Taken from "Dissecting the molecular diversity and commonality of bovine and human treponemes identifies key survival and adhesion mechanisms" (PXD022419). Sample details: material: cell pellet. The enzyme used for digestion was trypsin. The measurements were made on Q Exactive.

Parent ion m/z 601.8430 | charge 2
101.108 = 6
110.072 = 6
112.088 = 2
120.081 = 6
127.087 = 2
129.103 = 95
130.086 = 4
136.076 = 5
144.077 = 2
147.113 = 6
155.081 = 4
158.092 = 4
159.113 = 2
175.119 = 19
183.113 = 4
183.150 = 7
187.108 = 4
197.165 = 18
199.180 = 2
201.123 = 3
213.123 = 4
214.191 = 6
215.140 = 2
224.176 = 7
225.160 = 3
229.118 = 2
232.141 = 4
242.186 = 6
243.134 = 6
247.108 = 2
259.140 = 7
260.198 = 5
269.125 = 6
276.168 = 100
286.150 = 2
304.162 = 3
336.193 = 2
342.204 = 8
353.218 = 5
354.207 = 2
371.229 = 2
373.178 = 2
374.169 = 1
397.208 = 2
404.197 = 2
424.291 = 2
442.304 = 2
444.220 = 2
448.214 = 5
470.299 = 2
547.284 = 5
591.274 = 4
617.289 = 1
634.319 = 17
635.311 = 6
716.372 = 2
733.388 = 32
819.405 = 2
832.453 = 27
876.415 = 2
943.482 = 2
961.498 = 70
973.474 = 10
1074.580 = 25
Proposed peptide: KIEVVSVGDTR
Conf.: very high, 99%
Chemical formula: C51H91N15O18
Theoretical neutral mass: 1201.6667 Da
Matched intensity: 63%
Bonds covered: 9 of 10
Peak annotations: a1 = 101.108; imm. R-NH3 = 112.088; y1-NH3 = 158.092; VS-CO internal = 159.113; y1 = 175.119; VS internal = 187.108; EV-CO internal = 201.123; a2 = 214.191; IE-CO internal = 215.140; b2-H2O = 224.176; b2-NH3 = 225.160; EV internal = 229.118; b2 = 242.186; IE internal = 243.134; y2-NH3 = 259.140; y2 = 276.168; IEV internal = 342.204; b3-H2O = 353.218; b3-NH3 = 354.207; b3 = 371.229; y3-NH3 = 374.169; a4 = 442.304; y4 = 448.214; b4 = 470.299; y5 = 547.284; y6-NH3 = 617.289; y6 = 634.319; y7 = 733.388; y8 = 832.453; y9-H2O = 943.482; y9 = 961.498; y10 = 1074.580